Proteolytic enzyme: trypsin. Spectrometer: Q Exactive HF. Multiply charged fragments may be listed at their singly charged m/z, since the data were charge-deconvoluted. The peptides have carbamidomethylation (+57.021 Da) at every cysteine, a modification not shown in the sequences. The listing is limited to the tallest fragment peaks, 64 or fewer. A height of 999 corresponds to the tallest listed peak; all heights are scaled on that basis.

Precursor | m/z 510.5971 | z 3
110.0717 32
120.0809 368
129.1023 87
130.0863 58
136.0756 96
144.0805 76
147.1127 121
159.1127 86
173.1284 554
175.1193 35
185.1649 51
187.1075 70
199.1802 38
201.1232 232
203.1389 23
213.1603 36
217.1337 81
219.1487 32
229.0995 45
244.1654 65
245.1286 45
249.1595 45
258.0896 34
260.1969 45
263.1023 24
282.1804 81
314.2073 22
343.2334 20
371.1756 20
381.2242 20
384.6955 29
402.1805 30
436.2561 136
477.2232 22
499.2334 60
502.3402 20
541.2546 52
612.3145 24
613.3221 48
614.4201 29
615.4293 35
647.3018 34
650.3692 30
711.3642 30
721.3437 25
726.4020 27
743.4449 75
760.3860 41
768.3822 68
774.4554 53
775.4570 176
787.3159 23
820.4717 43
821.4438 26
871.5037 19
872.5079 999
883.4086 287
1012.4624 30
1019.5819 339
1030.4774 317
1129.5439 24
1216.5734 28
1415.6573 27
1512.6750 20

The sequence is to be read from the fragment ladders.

For precursor m/z 510.5971 and charge 3+: neutral mass 1528.769 Da.

The y-ion series, read from the C-terminus, with a start of 19.018 (water plus a proton):
y1 147.1127: +128.0949 = K
y2 244.1654: +97.0527 = P
y3 381.2242: +137.0588 = H
y4 541.2546: +160.0304 = C(+57.02)
y6 711.3642: +170.1096 = possibly A + V, or G + L/I (order not shown)
y7 768.3822: +57.0180 = G
y8 883.4086: +115.0264 = a gap consistent with D
y9 1030.4774: +147.0688 = F
y10 1129.5439: +99.0665 = V
y11 1216.5734: +87.0295 = S
Remainder from the last y ion to MH+: 313.20 = a gap of unknown composition

b series, read from the N-terminus, beginning at a proton (1.007):
b2 201.1232: +200.1159 = possibly L/I + S, or T + V (order not shown)
b3 314.2073: +113.0841 = L/I

These singly charged ions give only part of the sequence: [200.1159 Da]LSVF[115.0264 Da]G[170.1096 Da]CHPK. Mass does not tell L from I, so L stands for either.

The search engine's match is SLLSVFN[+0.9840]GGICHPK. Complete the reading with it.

The gap of 200.1159 is SL, calculated 200.116.
The gap of 115.0264 is N[+0.9840], calculated 115.027.
The gap of 170.1096 is GI, calculated 170.106.
The whole peptide comes to 1528.771 Da, against 1528.769 measured.

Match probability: 0.99
Fragment ions:
ion	m/z
y1	147.1127
y2	244.1654
y3	381.2242
y4	541.2546
y6	711.3642
y7	768.3822
y7^2	384.6955
y8	883.4086
y9	1030.4774
y10	1129.5439
y11	1216.5734
b2	201.1232
b3	314.2073
y1-H2O	129.1023
y1-NH3	130.0863
a2	173.1284
immonium H	110.0717
immonium F	120.0809